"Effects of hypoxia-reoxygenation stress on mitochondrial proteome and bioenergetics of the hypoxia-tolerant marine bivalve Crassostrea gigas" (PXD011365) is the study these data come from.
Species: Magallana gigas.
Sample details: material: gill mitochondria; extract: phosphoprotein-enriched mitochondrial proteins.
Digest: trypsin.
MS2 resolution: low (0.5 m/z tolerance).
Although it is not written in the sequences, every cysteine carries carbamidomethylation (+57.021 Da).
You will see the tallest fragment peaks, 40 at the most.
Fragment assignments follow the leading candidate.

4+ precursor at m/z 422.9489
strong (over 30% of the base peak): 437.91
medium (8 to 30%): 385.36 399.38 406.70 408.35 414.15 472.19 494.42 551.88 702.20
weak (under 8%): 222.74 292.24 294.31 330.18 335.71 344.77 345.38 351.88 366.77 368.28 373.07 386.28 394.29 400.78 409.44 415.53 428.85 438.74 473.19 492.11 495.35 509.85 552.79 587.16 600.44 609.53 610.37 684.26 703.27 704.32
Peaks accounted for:
- 437.91: y6++
- 551.88: y8++
- 702.20: b6
- 494.42: y7++
- 472.19: b4
- 408.35: b7++
- 406.70: y9+++
- 399.38: b7-H2O++
- 609.53: y9++
- 344.77: y5++
- 703.27: b6 M+1
- 587.16: b5
- 394.29: y3-H2O
- 473.19: b4 M+1
Match: CPDVDDLWEFHKK 0.99
Modified residues: only the fixed ones; Molecular formula: C76H109N19O23S; Monoisotopic mass: 1687.7664 Da; Precursor mass error: +0.0 ppm; Intensity explained: 65%; Backbone bonds with an ion: 5 of 12; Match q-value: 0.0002; Order not shown by the fragments: C1-V4, E9-K13